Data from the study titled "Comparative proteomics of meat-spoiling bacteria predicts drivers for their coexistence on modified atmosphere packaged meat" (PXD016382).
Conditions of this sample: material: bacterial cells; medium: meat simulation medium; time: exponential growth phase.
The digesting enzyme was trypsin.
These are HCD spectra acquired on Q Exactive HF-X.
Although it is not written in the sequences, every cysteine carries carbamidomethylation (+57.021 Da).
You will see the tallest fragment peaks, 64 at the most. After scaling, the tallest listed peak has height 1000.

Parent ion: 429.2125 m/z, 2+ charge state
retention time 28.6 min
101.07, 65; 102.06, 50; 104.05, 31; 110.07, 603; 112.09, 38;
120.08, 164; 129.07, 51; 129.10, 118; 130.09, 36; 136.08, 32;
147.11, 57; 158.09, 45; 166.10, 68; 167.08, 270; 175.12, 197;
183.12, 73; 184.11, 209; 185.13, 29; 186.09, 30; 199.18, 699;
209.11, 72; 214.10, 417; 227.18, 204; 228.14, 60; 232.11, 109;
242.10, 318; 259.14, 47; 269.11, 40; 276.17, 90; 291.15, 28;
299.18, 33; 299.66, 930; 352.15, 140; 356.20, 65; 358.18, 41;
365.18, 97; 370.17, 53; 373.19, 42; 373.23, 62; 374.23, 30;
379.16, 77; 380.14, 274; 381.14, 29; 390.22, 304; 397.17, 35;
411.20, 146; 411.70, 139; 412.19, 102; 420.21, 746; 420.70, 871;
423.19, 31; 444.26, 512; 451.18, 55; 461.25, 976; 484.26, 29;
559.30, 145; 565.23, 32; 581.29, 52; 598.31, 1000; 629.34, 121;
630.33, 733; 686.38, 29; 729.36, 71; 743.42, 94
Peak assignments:
175.12 → y1
276.17 → y2
390.22 → y3
461.25 → y4
598.31 → y5
299.66 → y5^2+
729.36 → y6
365.18 → y6^2+
397.17 → b3
158.09 → y1-17
259.14 → y2-17
373.19 → y3-17
581.29 → y5-17
291.15 → y5-17^2+
242.10 → b2-18
379.16 → b3-18
380.14 → b3-17
451.18 → b4-17
565.23 → b5-17
101.07 → a1
232.11 → a2
420.21 → prec-18^2+
420.70 → prec-17^2+
186.09 → int. AN
209.11 → int. HA
269.11 → int. MH
104.05 → Imm-M
110.07 → Imm-H
112.09 → Imm-R-17
Putative IDs: {"QMHANTR": "firm"}
Modified residues: none
Molecular formula: C33H56N14O11S
Calculated mass: 856.3974 Da
Precursor error: +15.2 ppm
Share of listed intensity explained: 59%
Specificity: one end was not made by the enzyme
Order not shown by the fragments: none